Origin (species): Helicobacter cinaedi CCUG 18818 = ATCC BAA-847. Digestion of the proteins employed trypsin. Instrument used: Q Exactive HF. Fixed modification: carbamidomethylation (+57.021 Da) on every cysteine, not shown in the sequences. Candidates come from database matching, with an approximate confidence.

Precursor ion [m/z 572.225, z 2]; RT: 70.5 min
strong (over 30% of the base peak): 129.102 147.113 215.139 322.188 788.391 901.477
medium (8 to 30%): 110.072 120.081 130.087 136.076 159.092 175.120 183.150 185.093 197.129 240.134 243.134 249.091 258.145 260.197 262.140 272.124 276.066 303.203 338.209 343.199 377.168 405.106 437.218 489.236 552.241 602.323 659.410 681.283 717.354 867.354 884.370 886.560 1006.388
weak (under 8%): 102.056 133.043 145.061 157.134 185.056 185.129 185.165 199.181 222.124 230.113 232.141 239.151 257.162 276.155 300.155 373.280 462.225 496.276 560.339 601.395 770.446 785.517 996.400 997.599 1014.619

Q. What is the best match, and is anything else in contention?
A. M[Oxidation]EWEDDFR - high

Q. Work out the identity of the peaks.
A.
102.06: imm E
120.08: imm F
159.09: imm W
175.12: y_1
249.09: a_2
322.19: y_2
437.22: y_3
552.24: y_4
681.28: y_5
867.35: y_6
996.40: y_7
Apparently also in the isolation window: EILADIQEGR (2+), giving y_2 232.14, b_2 243.13, y_5 602.32, y_6 717.35, y_7 788.39, y_8 901.48